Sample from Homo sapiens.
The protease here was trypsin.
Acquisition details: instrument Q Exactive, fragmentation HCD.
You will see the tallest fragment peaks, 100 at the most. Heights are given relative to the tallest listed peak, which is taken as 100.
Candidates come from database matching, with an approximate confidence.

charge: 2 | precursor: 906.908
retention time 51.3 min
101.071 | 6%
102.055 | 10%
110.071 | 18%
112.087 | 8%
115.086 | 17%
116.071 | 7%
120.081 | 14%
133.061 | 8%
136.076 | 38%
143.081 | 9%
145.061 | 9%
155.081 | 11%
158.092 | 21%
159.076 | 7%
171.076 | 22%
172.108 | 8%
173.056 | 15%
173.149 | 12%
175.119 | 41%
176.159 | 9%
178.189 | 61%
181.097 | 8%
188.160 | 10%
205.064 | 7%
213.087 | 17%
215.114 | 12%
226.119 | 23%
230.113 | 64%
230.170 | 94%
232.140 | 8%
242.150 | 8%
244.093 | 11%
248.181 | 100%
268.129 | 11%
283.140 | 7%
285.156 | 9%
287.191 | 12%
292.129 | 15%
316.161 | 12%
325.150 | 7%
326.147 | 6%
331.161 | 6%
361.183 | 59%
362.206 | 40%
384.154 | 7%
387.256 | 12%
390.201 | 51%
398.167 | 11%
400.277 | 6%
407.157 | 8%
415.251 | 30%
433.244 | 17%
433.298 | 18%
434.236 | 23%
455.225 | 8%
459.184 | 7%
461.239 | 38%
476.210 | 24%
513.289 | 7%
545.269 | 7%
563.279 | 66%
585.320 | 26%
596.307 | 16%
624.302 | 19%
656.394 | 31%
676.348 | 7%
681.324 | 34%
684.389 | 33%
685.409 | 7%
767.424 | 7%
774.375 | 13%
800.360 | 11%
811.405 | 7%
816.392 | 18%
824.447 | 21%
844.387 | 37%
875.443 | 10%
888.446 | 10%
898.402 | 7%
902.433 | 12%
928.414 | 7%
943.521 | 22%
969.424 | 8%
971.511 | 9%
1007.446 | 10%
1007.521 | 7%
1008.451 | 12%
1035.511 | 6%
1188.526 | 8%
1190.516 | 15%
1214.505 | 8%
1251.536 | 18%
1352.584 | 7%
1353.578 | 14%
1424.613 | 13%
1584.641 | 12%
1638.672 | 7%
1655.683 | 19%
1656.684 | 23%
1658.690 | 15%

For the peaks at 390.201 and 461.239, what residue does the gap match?
The interval measures 71.038 and matches alanine (A), residue mass 71.037.

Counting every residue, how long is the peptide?
Length: 13 residues.

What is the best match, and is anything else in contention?
[TMT6plex]-C[Carbamidomethyl]AYGYYQDETTGR
Confidence: 99%
Lower-ranked matches: none close

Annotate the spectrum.
y1 +R 175.119; y2 +G 232.140; y4 +TT 434.236; y5 +E 563.279; y8 +YQD 969.424; y11 +YGY 1352.584; b1 +[TMT6plex]-C[Carbamidomethyl] 390.201; b2 +A 461.239; b3 +Y 624.302; b4 +G 681.324; b5 +Y 844.387; b6 +Y 1007.446; y1-17 158.092; y2-17 215.114; y3-17 316.161; y5-18 545.269; y8-18^2+ 476.210; a1 362.206; a2 433.244; a3 596.307; a5 816.392; precursor-17^2+ 898.402; int(AYG) 292.129; int(YGY) 384.154; int(YQD) 407.157; Q immonium 101.071; E immonium 102.055; R-17 immonium 112.087; Y immonium 136.076; tag ion 230.170; b6 M+1 1008.451

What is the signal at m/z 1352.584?
m/z 1352.584 represents y11, namely the last 11 residues (YGYYQDETTGR), charge 1+.

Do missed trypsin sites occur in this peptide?
None.

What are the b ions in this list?
b1, b2, b3, b4, b5 and b6.